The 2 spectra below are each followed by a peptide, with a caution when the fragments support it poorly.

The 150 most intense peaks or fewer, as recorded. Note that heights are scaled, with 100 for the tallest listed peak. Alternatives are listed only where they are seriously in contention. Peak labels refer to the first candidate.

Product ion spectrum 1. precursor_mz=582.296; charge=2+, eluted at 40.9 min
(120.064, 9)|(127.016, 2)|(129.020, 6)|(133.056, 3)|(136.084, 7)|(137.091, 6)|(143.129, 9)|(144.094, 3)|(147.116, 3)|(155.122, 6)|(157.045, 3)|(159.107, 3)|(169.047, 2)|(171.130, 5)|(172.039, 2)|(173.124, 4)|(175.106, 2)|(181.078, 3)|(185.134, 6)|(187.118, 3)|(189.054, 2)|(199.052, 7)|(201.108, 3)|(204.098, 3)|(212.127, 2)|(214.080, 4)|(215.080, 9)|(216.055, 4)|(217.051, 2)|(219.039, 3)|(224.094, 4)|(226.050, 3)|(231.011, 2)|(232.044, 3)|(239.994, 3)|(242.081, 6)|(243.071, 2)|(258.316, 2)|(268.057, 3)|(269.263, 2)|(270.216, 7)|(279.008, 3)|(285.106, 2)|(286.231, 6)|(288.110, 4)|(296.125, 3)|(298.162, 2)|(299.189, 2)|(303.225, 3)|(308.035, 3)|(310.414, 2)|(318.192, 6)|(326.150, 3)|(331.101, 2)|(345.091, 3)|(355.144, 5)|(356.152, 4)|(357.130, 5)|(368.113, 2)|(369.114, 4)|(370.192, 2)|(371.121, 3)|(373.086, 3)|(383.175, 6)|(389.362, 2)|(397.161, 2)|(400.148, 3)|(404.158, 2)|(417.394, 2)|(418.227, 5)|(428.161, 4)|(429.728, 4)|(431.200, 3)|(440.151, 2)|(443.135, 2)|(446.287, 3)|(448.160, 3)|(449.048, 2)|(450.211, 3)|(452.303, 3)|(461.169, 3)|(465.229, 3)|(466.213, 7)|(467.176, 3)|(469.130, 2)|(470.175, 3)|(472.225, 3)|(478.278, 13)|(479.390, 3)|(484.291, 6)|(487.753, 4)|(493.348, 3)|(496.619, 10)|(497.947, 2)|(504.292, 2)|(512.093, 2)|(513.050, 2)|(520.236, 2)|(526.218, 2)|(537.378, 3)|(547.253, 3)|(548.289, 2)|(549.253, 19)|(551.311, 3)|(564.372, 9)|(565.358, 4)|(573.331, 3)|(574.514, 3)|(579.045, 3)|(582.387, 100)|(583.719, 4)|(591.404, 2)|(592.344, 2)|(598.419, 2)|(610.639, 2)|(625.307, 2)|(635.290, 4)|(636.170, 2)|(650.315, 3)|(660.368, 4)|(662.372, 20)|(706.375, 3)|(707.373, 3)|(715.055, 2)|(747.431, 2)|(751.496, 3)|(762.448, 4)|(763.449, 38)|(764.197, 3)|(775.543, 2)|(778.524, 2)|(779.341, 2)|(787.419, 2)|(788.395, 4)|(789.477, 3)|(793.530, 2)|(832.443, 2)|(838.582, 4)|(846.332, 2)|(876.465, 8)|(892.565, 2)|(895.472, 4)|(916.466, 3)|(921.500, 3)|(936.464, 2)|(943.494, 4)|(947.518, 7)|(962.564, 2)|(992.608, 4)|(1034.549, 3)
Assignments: 155.122 -> y1 | 288.110 -> b3 | 318.192 -> y2 | 383.175 -> b4-H2O | 429.728 -> y7-H2O²⁺ | 549.253 -> y4 | 876.465 -> y7 | 947.518 -> y8 | 1034.549 -> y9
Sequences that fit:
1. ESALTLAC[Carbamidomethyl]YK[Label:13C(6)15N(2)]	80%
2. anything else	20%

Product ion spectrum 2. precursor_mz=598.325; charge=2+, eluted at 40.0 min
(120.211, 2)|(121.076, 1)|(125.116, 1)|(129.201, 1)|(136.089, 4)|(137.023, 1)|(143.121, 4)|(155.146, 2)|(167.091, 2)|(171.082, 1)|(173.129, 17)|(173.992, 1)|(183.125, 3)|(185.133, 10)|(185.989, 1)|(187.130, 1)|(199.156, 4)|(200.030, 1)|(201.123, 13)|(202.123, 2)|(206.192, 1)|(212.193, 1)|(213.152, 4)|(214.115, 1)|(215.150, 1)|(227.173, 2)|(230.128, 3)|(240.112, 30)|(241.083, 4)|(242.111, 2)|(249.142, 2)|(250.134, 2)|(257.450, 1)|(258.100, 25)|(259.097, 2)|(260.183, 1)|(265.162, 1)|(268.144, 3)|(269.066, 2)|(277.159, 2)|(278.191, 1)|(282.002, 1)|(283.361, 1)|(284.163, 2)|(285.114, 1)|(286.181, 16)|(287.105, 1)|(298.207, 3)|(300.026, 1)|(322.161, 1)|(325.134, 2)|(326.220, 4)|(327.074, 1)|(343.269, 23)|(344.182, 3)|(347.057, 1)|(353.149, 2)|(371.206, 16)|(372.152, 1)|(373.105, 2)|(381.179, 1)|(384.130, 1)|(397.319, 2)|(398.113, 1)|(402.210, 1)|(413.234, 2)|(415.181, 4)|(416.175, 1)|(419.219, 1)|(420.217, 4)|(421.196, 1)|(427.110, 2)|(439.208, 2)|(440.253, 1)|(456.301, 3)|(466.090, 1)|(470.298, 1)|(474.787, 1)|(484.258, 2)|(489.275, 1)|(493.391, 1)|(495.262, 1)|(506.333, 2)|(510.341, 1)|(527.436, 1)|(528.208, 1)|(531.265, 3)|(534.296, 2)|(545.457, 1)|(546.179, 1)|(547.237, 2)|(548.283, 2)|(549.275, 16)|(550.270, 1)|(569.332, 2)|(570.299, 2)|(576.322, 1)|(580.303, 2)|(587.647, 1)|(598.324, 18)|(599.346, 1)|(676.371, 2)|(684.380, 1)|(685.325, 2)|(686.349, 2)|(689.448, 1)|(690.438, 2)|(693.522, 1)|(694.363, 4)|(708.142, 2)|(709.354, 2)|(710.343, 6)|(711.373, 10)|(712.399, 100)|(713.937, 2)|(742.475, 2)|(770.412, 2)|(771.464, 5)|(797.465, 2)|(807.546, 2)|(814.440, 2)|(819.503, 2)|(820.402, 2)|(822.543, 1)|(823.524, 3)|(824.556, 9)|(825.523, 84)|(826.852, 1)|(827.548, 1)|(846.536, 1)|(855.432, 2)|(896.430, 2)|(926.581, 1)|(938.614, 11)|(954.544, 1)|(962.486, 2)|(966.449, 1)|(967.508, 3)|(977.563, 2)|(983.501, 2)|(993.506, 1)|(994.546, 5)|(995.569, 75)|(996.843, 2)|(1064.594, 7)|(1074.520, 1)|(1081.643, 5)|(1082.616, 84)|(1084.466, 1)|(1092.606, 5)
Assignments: 185.133 -> y1 | 213.152 -> b2 | 298.207 -> y2 | 419.219 -> y6-H2O²⁺ | 598.324 -> precursor²⁺ | 694.363 -> b6-H2O | 709.354 -> y5-NH3 | 855.432 -> y6 | 966.449 -> y7-NH3 | 983.501 -> y7 | 993.506 -> b8-H2O
Sequences that fit:
1. LVQENQWLR[Label:13C(6)15N(4)]	45%
2. anything else	55%

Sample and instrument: Sample from Homo sapiens. Experimental condition: strain: HEK293 Flp-In T-REx; material: whole cell lysate; medium: SILAC DMEM high glucose with 10% dialyzed FBS; time: 72 h after siRNA transfection; silac mix: TRABD siRNA versus non-targeting siRNA. The protease used was trypsin. Fragmentation by HCD; spectra measured on Orbitrap Ascend.